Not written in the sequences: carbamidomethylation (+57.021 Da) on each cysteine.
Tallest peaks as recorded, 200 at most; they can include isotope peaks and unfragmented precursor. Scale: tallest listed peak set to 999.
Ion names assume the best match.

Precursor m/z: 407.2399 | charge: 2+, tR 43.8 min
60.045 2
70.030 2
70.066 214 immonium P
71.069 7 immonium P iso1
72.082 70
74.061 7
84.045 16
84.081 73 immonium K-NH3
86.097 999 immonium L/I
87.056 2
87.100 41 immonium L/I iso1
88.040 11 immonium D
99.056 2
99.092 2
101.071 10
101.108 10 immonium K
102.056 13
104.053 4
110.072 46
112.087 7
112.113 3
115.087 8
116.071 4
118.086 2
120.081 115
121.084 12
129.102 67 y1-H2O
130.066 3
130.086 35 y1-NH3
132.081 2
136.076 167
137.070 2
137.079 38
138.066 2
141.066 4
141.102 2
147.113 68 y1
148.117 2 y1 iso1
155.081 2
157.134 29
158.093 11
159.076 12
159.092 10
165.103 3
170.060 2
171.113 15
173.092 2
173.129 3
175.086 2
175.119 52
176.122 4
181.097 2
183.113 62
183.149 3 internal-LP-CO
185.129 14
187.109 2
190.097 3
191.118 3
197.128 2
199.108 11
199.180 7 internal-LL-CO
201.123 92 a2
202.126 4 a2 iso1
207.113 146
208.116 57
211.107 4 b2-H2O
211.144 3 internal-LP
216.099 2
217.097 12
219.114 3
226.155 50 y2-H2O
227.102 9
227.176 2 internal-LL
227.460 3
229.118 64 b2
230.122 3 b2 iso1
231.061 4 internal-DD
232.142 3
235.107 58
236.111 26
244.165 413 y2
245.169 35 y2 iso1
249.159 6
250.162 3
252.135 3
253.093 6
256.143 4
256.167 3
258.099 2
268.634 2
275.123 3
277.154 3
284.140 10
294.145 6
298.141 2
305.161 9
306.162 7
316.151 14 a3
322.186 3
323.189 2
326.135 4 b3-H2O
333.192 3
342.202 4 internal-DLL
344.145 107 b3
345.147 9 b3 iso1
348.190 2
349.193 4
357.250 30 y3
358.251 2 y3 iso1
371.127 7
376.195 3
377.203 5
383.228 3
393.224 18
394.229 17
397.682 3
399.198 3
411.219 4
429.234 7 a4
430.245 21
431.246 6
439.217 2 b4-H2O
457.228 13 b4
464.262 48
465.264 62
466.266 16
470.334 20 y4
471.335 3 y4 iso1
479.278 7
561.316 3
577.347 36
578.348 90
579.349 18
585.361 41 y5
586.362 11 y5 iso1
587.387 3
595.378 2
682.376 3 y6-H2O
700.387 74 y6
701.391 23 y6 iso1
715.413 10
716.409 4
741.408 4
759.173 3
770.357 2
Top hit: LDDLLPK (prob. 99%)
Elemental formula: C37H64N8O12; Mass error: +1.1 ppm; Backbone bonds with an ion: 6 of 6; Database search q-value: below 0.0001
Likely also present: AYLAAFR (2+, m/z 406.23): y1 at 175.119 | b2 at 235.107 | y2 at 322.186 | b3 at 348.190 | y3 at 393.224 | y4 at 464.262 | y5 at 577.347

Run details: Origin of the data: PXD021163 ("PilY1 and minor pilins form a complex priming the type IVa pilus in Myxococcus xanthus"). The analysed material came from Myxococcus xanthus DK 1622. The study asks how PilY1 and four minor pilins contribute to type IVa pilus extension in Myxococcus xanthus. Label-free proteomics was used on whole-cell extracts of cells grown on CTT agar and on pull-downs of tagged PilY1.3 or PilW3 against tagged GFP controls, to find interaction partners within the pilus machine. Conditions of this sample: strain: DK1622 derivative. Proteolysis was carried out with trypsin. Instrument for these spectra: Q Exactive.